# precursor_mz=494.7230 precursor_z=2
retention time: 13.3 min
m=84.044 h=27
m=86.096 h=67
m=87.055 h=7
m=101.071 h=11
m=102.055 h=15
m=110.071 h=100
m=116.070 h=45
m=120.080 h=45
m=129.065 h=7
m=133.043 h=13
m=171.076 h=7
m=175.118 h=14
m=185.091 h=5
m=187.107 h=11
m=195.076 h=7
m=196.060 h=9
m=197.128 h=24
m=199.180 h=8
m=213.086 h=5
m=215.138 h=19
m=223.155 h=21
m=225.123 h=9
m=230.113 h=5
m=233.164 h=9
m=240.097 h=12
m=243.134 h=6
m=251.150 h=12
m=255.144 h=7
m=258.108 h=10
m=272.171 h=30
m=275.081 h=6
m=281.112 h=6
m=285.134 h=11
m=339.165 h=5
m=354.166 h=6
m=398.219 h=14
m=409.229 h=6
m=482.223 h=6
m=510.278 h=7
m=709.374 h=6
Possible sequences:
#1 ELEQVC[+57.0215]NP - 45%
#2 another sequence or form - 55%
Observed mass: 987.431 Da
Interpreted peaks:
m/z 84.044: immonium E-H2O
m/z 86.096: immonium L/I
m/z 87.055: immonium N
m/z 101.071: immonium Q
m/z 102.055: a1
m/z 116.070: y1
m/z 133.043: immonium C(cam)
m/z 213.086: y2-NH3
m/z 215.138: a2
m/z 225.123: b2-H2O
m/z 230.113: y2
m/z 243.134: b2
m/z 354.166: b3-H2O
m/z 482.223: b4-H2O

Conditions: The sample was sourced from Homo sapiens. Sample conditions: material: conditioned medium; strain: follower subpopulation. The digest was prepared with trypsin. The spectra come from Thermo Orbitrap Fusion Lumos Tribrid, and fragmentation was by HCD.